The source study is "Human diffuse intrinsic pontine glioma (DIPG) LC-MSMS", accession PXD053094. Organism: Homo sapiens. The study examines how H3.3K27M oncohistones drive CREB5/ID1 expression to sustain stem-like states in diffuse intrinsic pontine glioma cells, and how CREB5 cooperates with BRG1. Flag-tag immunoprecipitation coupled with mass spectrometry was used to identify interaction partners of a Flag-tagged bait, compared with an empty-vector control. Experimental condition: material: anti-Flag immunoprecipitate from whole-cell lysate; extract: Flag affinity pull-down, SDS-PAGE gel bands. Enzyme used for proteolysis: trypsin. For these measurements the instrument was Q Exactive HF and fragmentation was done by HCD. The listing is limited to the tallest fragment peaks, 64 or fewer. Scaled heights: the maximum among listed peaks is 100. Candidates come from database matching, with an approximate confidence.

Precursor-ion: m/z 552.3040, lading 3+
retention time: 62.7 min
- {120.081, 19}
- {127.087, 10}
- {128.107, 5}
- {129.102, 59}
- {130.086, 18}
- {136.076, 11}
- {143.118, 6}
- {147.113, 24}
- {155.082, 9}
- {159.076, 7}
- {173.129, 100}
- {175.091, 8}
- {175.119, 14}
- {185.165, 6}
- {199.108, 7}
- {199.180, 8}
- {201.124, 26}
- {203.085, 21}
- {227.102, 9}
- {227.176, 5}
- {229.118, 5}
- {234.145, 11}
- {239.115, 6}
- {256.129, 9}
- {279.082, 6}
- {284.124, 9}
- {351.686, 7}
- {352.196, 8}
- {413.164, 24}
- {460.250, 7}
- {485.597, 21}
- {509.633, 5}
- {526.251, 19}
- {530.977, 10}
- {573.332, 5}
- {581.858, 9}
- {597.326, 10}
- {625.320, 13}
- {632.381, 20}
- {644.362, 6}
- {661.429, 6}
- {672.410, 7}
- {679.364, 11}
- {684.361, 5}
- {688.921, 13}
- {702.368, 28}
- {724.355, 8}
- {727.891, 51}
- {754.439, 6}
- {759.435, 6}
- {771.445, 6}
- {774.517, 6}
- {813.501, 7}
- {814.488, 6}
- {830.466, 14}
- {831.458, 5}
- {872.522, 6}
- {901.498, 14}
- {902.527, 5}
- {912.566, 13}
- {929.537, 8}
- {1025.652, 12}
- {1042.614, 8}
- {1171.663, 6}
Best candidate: M(+15.99)MLTHLVVRPGLGSK - moderate; alternatively MM(+15.99)LTHLVVRPGLGSK - very weak
The fragments leave the site open.
Precursor neutral mass: 1653.890 Da
Fragment assignments (best match): y1 = 147.11, y2 = 234.15, y8 = 813.50, y9 = 912.57, y10 = 1025.65, y11^2+ = 581.86, y12^2+ = 632.38, y13^2+ = 688.92, y14^2+ = 754.44, b2 = 279.08, y1-H2O = 129.10, y1-NH3 = 130.09, b6-CH4SO = 679.36, precursor-CH4SO^3+ = 530.98